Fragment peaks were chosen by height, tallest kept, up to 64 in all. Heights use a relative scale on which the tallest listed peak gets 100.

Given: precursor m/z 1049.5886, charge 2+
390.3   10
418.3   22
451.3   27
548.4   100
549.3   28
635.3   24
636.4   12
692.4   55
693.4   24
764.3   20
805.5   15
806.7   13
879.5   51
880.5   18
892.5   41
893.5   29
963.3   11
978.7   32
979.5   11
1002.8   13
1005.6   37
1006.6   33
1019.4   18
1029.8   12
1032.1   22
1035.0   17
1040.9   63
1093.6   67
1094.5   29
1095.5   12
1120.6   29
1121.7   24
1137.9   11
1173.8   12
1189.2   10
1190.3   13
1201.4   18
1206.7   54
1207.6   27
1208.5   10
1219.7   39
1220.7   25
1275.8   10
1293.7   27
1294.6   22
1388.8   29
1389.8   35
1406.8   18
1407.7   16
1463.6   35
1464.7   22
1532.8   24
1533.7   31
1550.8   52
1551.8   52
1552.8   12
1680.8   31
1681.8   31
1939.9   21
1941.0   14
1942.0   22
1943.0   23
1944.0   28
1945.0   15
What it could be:
#1 (+304.21)-ISMQDVDLSLGSPK(+304.21) | 99%
Mods: a TMTpro tag on the N-terminus and a TMTpro tag on K14 | Mass error: -0.5 ppm | Intensity explained: 71% | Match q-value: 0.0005 | Protein match: Neuroblast differentiation-associated protein AHNAK (AHNAK, Q09666) | Position in protein: 500-513 | Residues whose order the peaks leave open: S2-Q4
Marked peaks: 451.3 = y1 | 548.4 = y2 | 635.3 = y3 | 692.4 = y4 | 805.5 = y5 | 892.5 = y6 | 1005.6 = y7 | 1120.6 = y8 | 1219.7 = y9 | 1680.8 = y13 | 418.3 = b1 | 764.3 = b4 | 879.5 = b5 | 978.7 = b6 | 1093.6 = b7 | 1206.7 = b8 | 1293.7 = b9 | 1406.8 = b10 | 1463.6 = b11 | 1550.8 = b12 | 1532.8 = b12-H2O | 390.3 = a1 | 1040.9 = precursor-H2O^2 | 549.3 = y2 13C | 693.4 = y4 13C | 880.5 = b5 13C | 893.5 = y6 13C | 1094.5 = b7 13C | 1121.7 = y8 13C | 1207.6 = b8 13C | 1220.7 = y9 13C | 1294.6 = b9 13C | 1407.7 = b10 13C | 1464.7 = b11 13C | 1551.8 = b12 13C | 1681.8 = y13 13C

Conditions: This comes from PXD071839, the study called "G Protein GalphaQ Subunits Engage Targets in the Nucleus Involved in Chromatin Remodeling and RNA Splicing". Material from Homo sapiens was analysed. The digestion used trypsin. These are CID spectra acquired on Orbitrap Fusion. Expect fragment mass errors of up to 0.5 m/z.